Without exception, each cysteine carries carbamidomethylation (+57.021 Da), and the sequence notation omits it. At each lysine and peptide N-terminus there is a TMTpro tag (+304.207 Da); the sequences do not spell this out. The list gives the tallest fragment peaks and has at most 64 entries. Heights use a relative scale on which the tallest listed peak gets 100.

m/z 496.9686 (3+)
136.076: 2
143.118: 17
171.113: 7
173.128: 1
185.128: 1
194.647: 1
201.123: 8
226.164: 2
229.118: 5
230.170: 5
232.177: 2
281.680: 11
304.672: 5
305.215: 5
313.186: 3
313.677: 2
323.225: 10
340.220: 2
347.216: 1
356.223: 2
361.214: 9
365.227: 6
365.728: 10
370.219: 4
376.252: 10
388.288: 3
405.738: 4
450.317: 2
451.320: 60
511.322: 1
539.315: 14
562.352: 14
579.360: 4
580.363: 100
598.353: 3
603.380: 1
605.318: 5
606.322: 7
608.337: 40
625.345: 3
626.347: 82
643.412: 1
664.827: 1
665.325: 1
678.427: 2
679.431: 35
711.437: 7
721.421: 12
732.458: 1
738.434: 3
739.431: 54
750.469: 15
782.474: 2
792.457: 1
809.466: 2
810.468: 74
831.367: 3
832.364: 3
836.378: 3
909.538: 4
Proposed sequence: AYSIAVEK
Match probability: 99%
PTMs: only the fixed ones
Chemical formula: C56[13C]14H115N11[15N]4O19
Monoisotopic mass: 1487.8845 Da
Mass error: -0.3 ppm
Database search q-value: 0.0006
Source protein: NADH dehydrogenase [ubiquinone] iron-sulfur protein 2, mitochondrial (Ndufs2, Q91WD5)
Organism: Mus musculus
Specificity: one end was not made by the enzyme
Order taken from the database: none
Ions assigned:
136.076: 2 [Imm-Y]
143.118: 17 [internal AV-28]
171.113: 7 [internal AV]
173.128: 1 [internal SI-28]
185.128: 1 [internal IA]
194.647: 1 [n/a]
201.123: 8 [internal SI]
226.164: 2 [y(1)^2+]
229.118: 5 [internal VE]
230.170: 5 [n/a]
232.177: 2 [n/a]
281.680: 11 [y(2)-18^2+]
304.672: 5 [n/a]
305.215: 5 [tag ion]
313.186: 3 [n/a]
313.677: 2 [n/a]
323.225: 10 [n/a]
340.220: 2 [y(3)^2+]
347.216: 1 [n/a]
356.223: 2 [n/a]
361.214: 9 [n/a]
365.227: 6 [n/a]
365.728: 10 [n/a]
370.219: 4 [n/a]
376.252: 10 [b(1)]
388.288: 3 [n/a]
405.738: 4 [n/a]
450.317: 2 [n/a]
451.320: 60 [y(1)]
511.322: 1 [a(2)]
539.315: 14 [b(2)]
562.352: 14 [y(2)-18]
579.360: 4 [n/a]
580.363: 100 [y(2)]
598.353: 3 [a(3)]
603.380: 1 [n/a]
605.318: 5 [n/a]
606.322: 7 [n/a]
608.337: 40 [b(3)-18]
625.345: 3 [n/a]
626.347: 82 [b(3)]
643.412: 1 [n/a]
664.827: 1 [n/a]
665.325: 1 [n/a]
678.427: 2 [n/a]
679.431: 35 [y(3)]
711.437: 7 [a(4)]
721.421: 12 [b(4)-18]
732.458: 1 [y(4)-18]
738.434: 3 [n/a]
739.431: 54 [b(4)]
750.469: 15 [y(4)]
782.474: 2 [a(5)]
792.457: 1 [b(5)-18]
809.466: 2 [n/a]
810.468: 74 [b(5)]
831.367: 3 [n/a]
832.364: 3 [n/a]
836.378: 3 [n/a]
909.538: 4 [b(6)]

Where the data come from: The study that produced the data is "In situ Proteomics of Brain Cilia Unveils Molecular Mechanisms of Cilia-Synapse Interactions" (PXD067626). Species sampled: Mus musculus. Protein cleavage by trypsin. Fragmentation technique: HCD.